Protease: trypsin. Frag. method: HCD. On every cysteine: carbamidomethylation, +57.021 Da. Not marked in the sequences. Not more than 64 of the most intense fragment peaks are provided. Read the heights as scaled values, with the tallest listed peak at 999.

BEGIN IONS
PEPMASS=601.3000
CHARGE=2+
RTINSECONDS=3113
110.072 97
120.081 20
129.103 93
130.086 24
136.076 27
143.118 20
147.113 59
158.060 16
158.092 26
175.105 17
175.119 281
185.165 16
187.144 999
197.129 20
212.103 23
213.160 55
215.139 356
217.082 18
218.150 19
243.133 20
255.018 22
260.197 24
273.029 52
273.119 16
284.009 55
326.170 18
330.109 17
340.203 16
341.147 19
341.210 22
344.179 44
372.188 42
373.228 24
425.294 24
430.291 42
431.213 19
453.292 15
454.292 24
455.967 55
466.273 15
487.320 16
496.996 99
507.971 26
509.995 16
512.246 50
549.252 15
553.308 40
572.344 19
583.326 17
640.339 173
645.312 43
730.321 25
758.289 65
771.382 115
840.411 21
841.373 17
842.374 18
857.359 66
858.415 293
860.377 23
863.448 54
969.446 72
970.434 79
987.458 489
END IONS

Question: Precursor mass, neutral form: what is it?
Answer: It is 1200.585 Da, since (m/z − 1.00728) × 2 gives that value.

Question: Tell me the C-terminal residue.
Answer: That is lysine (K).

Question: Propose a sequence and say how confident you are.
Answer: TLESMSSYRK - 99%

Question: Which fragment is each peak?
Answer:
129.103,y1-H2O
130.086,y1-NH3
136.076,immonium Y
147.113,y1
187.144,a2
197.129,b2-H2O
215.139,b2
217.082,internal ES
243.133,internal LE
326.170,b3-H2O
344.179,b3
431.213,b4
466.273,y3
553.308,y4
640.339,y5
771.382,y6
840.411,y7-H2O
858.415,y7
969.446,y8-H2O
970.434,y8-NH3
987.458,y8